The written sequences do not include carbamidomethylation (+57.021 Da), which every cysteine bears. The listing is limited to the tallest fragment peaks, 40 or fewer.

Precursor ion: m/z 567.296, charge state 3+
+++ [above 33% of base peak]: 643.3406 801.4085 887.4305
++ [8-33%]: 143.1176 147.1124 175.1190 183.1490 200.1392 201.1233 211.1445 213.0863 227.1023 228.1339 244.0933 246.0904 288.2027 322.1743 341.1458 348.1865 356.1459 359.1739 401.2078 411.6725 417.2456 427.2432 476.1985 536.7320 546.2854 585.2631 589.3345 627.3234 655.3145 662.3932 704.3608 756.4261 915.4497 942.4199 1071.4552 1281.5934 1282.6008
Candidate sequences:
1. MNLLEALNPDQISNK - very high, 99%
Modifications: none | Elemental formula: C72H122N20O25S | Monoisotopic mass: 1698.8611 Da | Share of listed intensity explained: 31% | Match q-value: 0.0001 | Source protein: PotD protein (potD, Q6MN45) | Residues: 90-104 | Observed mass: 1698.866 Da | Order not shown by the fragments: M1-N2, L4-L7, Q11-I12, S13-N14
Ions assigned: y7 (801.4085), b2 (246.0904), int(PDQ) (341.1458), y7++ (401.2078), y3 (348.1865), y6 (704.3608), b3 (359.1739), y5 (589.3345), y1 (147.1124), y8 (915.4497), b6-NH3 (655.3145)

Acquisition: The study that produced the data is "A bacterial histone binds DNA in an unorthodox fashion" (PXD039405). Conditions of this sample: organism: Bdellovibrio bacteriovorus; material: cells; extract: whole cell extract; method: Q Exactive, HCD, 120 min gradient. The proteins were cleaved with trypsin. Peptides were fragmented with HCD.